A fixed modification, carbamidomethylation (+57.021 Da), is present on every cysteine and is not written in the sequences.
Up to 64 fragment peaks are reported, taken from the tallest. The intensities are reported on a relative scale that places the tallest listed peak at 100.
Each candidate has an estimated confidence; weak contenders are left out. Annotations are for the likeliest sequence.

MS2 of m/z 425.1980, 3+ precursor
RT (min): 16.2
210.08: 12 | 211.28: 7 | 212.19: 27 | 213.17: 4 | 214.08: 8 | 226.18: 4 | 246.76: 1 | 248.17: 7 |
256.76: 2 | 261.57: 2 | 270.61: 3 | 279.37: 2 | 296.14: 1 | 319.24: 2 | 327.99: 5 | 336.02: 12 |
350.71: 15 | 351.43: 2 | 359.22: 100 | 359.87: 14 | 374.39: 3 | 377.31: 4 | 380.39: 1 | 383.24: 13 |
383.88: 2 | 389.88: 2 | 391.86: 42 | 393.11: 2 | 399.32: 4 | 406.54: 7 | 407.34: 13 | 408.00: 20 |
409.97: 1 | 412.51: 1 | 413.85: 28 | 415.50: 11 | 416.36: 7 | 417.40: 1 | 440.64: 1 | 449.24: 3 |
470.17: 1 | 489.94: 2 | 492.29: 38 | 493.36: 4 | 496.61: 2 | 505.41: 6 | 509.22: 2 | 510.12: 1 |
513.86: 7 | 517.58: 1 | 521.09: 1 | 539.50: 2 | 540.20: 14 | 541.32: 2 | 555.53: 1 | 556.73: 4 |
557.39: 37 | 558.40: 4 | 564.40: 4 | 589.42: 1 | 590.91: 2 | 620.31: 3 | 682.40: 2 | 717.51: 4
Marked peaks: y2+ +TK (248.17), y3+ +E (377.31), y4+ +D (492.29), y5+ +Q (620.31), y6+ +P (717.51), y6++ (359.22), b5+ (557.39), b7++ +PQ (391.86), b8++ +D (449.24), b9++ +E (513.86), b10++ +T (564.40), y7-H2O++ (407.34), y4+ iso1 (493.36)
Candidates:
#1 GTHFNPQDETK	99%
Mods: none
Formula: C54H80N16O20
Mass error: -1.0 ppm
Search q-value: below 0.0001

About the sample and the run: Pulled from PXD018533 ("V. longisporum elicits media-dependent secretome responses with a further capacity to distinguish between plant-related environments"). The biological source of the sample is Verticillium longisporum. Recorded for this sample: strain: Vl43; material: culture supernatant (exoproteome); medium: simulated xylem medium; time: 4 days in test medium after 4 days pre-culture. Digest: trypsin. Measured on LTQ Orbitrap Velos (CID). Fragment tolerance: 0.5 m/z.